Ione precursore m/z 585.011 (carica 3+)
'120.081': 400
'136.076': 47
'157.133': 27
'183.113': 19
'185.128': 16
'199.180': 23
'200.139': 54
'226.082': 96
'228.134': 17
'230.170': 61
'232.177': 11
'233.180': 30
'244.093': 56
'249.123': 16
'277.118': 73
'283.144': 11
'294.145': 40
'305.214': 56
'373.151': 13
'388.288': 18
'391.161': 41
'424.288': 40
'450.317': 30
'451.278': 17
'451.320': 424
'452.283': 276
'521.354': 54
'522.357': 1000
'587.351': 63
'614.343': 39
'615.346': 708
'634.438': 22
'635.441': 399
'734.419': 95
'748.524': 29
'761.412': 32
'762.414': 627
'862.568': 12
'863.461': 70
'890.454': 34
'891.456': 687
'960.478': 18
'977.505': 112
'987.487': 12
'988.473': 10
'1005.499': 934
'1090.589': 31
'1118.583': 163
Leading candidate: (+304.21)-FYFENLLAK(+304.21), 0.99
Modifications: a TMTpro tag on the N-terminus and a TMTpro tag on K9 | Elemental formula: C73[13C]14H131N13[15N]4O20 | Theoretical neutral mass: 1752.0107 Da | Share of listed intensity explained: 94% | Cleavages seen: 8 of 8 | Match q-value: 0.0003 | From protein: Calcium/calmodulin-dependent protein kinase type II subunit beta (Camk2b, P08413) | Location: 461-469
Interpreted peaks: 120.081 (imm F), 136.076 (imm Y), 157.133 (internal LA-28), 185.128 (internal LA), 200.139 (internal NL-28), 226.082 (internal EN-18), 228.134 (internal NL), 244.093 (internal EN), 249.123 (internal FE-28), 277.118 (internal FE), 305.214 (tag ion), 373.151 (internal FEN-18), 391.161 (internal FEN), 424.288 (a1), 451.320 (y1), 452.283 (b1), 522.357 (y2), 587.351 (a2), 615.346 (b2), 635.441 (y3), 734.419 (a3), 748.524 (y4), 762.414 (b3), 862.568 (y5), 863.461 (a4), 891.456 (b4), 977.505 (a5), 987.487 (b5-18), 988.473 (b5-17), 1005.499 (b5), 1090.589 (a6), 1118.583 (b6)

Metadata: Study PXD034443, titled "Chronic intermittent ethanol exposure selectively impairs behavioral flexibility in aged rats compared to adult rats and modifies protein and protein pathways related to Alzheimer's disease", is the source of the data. Sample from Rattus norvegicus. Experimental condition: material: hippocampus; time: young adult (8 weeks old at start); tmt mix: ethanol gavage and water gavage rats; fraction: 21. Protease for the digest: trypsin. Note that the instrument was Q Exactive HF.